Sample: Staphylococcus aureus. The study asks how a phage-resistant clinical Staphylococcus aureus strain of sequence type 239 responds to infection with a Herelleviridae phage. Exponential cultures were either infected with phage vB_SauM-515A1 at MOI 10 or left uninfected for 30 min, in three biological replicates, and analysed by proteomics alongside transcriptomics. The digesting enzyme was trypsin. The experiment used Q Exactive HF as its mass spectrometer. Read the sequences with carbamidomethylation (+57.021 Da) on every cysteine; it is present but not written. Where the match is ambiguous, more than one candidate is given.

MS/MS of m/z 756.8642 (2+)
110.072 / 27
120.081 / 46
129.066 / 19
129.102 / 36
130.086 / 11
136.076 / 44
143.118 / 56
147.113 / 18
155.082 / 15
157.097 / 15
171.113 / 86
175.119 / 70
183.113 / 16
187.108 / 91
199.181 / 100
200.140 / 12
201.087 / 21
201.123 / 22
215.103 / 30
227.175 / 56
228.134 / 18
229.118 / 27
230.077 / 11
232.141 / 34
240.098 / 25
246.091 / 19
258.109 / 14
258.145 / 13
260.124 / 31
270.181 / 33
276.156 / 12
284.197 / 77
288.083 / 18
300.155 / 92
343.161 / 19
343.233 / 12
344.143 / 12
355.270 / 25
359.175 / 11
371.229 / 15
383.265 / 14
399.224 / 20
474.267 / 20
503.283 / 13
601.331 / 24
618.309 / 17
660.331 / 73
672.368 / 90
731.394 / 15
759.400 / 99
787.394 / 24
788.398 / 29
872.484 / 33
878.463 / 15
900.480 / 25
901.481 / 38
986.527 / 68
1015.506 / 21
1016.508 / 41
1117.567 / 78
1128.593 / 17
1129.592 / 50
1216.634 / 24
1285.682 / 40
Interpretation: DVEQYFLDNIEK
Assignment confidence: confident, 99%
Mods: none
Chemical formula: C68H101N15O24
Calculated monoisotopic mass: 1511.7144 Da
Precursor error: -0.4 ppm
Backbone bonds with an ion: 8 of 11
Protein: Putative 5'(3')-deoxyribonucleotidase (SAV0725, P66840)
Location: 169-180
Residues whose order the peaks leave open: D1-V2, Q4-Y5, N9-I10
Assigned peaks: [(147.113, "y1 +K"), (276.156, "y2 +E"), (503.283, "y4 +NI"), (618.309, "y5 +D"), (731.394, "y6 +L"), (878.463, "y7 +F"), (215.103, "b2 +DV"), (344.143, "b3 +E"), (129.102, "y1-H2O"), (130.086, "y1-NH3"), (258.145, "y2-H2O"), (371.229, "y3-H2O"), (187.108, "a2"), (120.081, "immonium F"), (136.076, "immonium Y")]
Likely also present: IIGVLDIDAPITDR (2+, m/z 755.92): y1 175.119, b2 227.175, b3 284.197, b4 383.265, y5 601.331, y6 672.368, y7 787.394, y8 900.480, y9 1015.506, y10 1128.593